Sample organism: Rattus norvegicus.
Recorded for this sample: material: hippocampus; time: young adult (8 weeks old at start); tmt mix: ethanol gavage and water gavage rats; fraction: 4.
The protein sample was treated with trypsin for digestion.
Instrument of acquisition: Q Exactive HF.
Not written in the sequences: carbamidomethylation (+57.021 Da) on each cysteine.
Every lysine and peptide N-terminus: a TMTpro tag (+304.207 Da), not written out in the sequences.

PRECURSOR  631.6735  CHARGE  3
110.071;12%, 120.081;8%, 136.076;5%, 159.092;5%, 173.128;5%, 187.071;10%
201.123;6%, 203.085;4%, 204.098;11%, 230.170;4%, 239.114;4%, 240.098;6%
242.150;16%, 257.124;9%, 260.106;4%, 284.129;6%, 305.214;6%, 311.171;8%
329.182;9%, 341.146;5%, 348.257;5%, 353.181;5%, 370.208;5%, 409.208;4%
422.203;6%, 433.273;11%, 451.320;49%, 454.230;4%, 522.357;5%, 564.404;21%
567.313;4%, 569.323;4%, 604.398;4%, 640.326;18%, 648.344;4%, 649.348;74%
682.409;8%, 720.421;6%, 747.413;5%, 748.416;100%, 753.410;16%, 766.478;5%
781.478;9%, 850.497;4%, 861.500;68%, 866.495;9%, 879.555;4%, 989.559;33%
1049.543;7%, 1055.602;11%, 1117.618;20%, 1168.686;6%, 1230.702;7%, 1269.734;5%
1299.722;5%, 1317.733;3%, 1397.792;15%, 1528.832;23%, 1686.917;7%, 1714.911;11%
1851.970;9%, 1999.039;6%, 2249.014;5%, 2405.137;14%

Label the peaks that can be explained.
LS-CO internal 173.13, y2-NH3 187.07, LS internal 201.12, MA internal 203.09, y2 204.10, LQ internal 242.15, QQ internal 257.12, QM internal 260.11, intact tag 305.21, QLS-H2O internal 311.17, QLS internal 329.18, LQQ internal 370.21, b1 433.27, b3 649.35, a4 720.42, b4 748.42, b5 861.50, b6 989.56, b7 1117.62, b8 1230.70, b9-H2O 1299.72, b9 1317.73

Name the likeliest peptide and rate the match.
1. QTDVLQQLSIQMAN (0.99)

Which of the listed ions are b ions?
b1, b3, b4, b5, b6, b7, b8 and b9.

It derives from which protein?
Cytoplasmic dynein 1 heavy chain 1 (Dync1h1, P38650), residues 1848 to 1861 (other genes whose proteins hold it: 1).

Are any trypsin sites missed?
Missed cleavages: none.